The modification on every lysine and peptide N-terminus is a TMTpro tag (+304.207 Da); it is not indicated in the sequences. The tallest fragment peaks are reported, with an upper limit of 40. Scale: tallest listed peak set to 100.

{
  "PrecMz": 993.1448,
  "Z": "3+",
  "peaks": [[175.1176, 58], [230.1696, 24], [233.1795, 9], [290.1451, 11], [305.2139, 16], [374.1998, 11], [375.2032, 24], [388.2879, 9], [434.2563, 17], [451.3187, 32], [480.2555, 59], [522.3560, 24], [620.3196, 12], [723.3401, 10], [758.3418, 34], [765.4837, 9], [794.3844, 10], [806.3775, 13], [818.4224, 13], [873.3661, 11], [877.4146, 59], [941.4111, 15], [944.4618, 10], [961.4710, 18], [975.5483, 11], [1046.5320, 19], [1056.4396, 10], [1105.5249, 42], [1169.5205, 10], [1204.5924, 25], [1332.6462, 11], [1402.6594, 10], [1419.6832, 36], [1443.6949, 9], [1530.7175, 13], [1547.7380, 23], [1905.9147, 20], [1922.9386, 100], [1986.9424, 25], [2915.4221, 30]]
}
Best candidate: EGESSVENETKLEDQM(ox)QEDR
Probability: 0.90
Modified residues: oxidation on M16 | Chemical formula: C108[13C]14H199N29[15N]4O50S | Monoisotopic mass: 2976.4115 Da | Share of listed intensity explained: 19% | Bond coverage: 5 of 19 | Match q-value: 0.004 | From protein: Caveolae-associated protein 2 (Cavin2, Q63918) | Position in protein: 304-323 | Protein's organism: Mus musculus | Neutral mass: 2976.413 Da
Assignments: y(1) at 175.12, y(2) at 290.15, b(1) at 434.26, b(3) at 620.32, b(5) at 794.38, y(6)-CH4SO at 758.34, y(7)-CH4SO at 873.37, intact tag at 305.21

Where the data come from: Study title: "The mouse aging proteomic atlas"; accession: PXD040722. Sample organism: Mus musculus. Sample details: strain: C57BL/6J; genotype: wild type; mixed in run: ages 6, 15, 24 and 30 months. Proteins were cut into peptides with trypsin. Instrument | Orbitrap Fusion Lumos.